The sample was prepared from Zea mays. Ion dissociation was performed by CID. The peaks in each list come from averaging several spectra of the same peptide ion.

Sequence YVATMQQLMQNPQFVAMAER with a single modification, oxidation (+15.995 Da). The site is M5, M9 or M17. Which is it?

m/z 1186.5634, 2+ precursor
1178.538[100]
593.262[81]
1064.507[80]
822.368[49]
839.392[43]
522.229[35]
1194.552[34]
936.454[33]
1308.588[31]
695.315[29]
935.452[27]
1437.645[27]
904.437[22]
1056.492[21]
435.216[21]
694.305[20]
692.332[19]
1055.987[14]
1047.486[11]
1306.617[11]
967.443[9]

Answer: M17 (YVATMQQLMQNPQFVAM[Oxidation]AER). Looking at y5+ at 593.262, y7+ at 839.392 and y10+ at 1178.538, the match is with M17, not with M9. Modification at M17 explains y5+ at 593.262, b7+ at 822.368 and y10+ at 1178.538; modification at M5 does not.

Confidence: 99%
Peaks accounted for:
* 435.216 = b4+
* 522.229 = y4+
* 593.262 = y5+
* 692.332 = y6+
* 694.305 = b6+
* 822.368 = b7+
* 839.392 = y7+
* 935.452 = b8+
* 967.443 = y8+
* 1047.486 = y9-NH3+
* 1064.507 = y9+
* 1178.538 = y10+
* 1194.552 = b10+
* 1306.617 = y11+
* 1308.588 = b11+
* 1437.645 = y12+